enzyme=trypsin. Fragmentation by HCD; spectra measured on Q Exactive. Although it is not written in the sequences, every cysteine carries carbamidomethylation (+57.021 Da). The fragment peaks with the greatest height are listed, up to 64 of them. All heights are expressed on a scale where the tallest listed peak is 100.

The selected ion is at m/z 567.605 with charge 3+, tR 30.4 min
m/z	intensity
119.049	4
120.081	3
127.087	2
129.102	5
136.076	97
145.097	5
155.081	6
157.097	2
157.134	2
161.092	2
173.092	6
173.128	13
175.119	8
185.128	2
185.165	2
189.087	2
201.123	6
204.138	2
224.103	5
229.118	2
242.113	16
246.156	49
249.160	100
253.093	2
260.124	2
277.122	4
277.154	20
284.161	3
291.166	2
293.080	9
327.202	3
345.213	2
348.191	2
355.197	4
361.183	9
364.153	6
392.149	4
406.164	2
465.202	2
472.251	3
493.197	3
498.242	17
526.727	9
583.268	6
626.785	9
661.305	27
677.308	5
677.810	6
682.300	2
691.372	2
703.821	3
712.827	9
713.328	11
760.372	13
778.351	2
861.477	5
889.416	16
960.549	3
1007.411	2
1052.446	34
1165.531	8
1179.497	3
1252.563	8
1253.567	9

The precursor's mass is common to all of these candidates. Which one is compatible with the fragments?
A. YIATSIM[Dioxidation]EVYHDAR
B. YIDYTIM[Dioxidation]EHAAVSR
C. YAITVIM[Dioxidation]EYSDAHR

Final answer: A, YIATSIM[Dioxidation]EVYHDAR. Matched b and y ions: 17 for A, 3 for B and 6 for C.

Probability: 0.90
Peak labels: imm Y (136.08); internal AT-28 (145.10); internal AT-18 (155.08); internal IA-28 (157.13); internal TS-28 (161.09); internal AT (173.09); internal SI-28 (173.13); y1 (175.12); internal IA (185.13); internal TS (189.09); internal SI (201.12); internal EV (229.12); internal ATS-18 (242.11); y2 (246.16); a2 (249.16); internal HD (253.09); internal ATS (260.12); internal IM[Dioxidation] (277.12); b2 (277.15); internal M[Dioxidation]E (293.08); b3 (348.19); y3 (361.18); internal SIM[Dioxidation] (364.15); internal M[Dioxidation]EV (392.15); internal IM[Dioxidation]E (406.16); internal TSIM[Dioxidation] (465.20); internal SIM[Dioxidation]E (493.20); y4 (498.24); y8^2 (526.73); y9^2 (583.27); y10^2 (626.79); y5 (661.31); y11^2 (677.31); y11^2 isotope (677.81); y12-18^2 (703.82); y12^2 (712.83); y12^2 isotope (713.33); y6 (760.37); y7 (889.42); y8 (1052.45); y9 (1165.53); y10 (1252.56); y10 isotope (1253.57)